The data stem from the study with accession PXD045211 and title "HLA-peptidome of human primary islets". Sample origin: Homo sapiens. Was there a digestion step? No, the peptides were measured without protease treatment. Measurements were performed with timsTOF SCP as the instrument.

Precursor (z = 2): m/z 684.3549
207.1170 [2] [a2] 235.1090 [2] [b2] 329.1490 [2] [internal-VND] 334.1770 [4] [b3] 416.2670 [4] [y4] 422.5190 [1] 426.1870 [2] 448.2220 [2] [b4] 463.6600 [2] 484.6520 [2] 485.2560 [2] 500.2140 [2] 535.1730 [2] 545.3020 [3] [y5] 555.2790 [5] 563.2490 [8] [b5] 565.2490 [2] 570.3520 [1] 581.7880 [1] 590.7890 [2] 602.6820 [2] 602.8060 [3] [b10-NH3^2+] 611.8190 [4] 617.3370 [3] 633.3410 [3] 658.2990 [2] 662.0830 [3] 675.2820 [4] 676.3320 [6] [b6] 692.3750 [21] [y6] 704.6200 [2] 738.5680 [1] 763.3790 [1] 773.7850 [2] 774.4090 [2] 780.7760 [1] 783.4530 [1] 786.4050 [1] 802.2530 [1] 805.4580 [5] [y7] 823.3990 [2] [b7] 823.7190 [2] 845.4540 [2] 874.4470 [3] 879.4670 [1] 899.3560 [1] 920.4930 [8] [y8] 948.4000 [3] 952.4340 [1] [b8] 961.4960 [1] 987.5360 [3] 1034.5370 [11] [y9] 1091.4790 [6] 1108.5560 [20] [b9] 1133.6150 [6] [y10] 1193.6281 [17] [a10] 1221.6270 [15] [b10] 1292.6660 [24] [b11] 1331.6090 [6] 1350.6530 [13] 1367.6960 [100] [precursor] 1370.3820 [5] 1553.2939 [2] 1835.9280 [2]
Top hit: SFVNDIFERIAG
ID confidence: secure
Chemical formula: C62H94N16O19 | Monoisotopic mass: 1366.6881 Da | Precursor mass error: +5.2 ppm | Intensity explained: 71%